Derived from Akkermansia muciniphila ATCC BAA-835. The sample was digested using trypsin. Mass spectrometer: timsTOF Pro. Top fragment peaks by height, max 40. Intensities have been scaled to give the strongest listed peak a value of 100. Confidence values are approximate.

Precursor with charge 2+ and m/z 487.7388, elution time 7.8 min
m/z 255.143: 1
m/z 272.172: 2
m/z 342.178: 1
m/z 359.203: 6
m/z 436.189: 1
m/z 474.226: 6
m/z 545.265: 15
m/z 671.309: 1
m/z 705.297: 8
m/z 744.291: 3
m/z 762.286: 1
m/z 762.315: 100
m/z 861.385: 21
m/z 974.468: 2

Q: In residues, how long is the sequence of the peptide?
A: A total of 9 residues.

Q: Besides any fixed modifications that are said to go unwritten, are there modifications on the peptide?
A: Yes: carbamidomethylation on C4.

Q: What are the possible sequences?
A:
- IVGC(+57.02)ADSPR, 0.99

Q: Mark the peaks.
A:
y7: 762.32
y8: 861.39
y5: 545.27
y6: 705.30
y3: 359.20
y4: 474.23
p: 974.47
y2: 272.17
y2-NH3: 255.14
y3-NH3: 342.18